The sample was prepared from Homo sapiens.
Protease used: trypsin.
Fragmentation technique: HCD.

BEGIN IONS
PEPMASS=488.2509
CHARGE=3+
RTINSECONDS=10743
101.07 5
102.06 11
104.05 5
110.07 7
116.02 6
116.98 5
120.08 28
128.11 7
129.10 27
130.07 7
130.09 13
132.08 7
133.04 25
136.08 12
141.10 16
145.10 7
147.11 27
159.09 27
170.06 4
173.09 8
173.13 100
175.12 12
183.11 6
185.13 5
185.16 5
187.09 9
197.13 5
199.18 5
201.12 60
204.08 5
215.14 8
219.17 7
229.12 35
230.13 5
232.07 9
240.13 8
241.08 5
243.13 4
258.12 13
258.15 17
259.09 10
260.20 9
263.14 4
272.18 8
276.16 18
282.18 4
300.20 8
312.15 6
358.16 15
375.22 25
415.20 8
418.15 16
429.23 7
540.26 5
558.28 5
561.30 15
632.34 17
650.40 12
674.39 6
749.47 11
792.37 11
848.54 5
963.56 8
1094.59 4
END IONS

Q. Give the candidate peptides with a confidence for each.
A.
1. SIVEELC[Carbamidomethyl]AWVEK	confident, 99%

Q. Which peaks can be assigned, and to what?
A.
- y1, 147.11
- y2, 276.16
- y3, 375.22
- y4, 561.30
- y5, 632.34
- y6, 792.37
- b2, 201.12
- b4, 429.23
- b5, 558.28
- y1-H2O, 129.10
- y1-NH3, 130.09
- y2-H2O, 258.15
- b2-H2O, 183.11
- b3-H2O, 282.18
- b5-H2O, 540.26
- a2, 173.13
- int C[Carbamidomethyl]A-CO, 204.08
- int EL-CO, 215.14
- int VE, 229.12
- int AW-CO, 230.13
- int C[Carbamidomethyl]A, 232.07
- int EE-H2O, 241.08
- int EL, 243.13
- int AW, 258.12
- int EE, 259.09
- int VEE, 358.16
- int WVE, 415.20
- int C[Carbamidomethyl]AW, 418.15
- imm. E, 102.06
- imm. C(cam), 133.04
- imm. W, 159.09

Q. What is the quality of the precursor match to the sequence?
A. By calculation the m/z is 488.2464, which means an error of +9.2 ppm.

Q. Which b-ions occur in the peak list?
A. b2, b4 and b5.

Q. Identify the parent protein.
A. E3 ubiquitin-protein ligase RNF213 (RNF213, Q63HN8), residues 3186 to 3197.

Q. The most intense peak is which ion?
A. For m/z 173.13, the assignment is a2: the first 2 residues (SI), charge 1+, minus CO.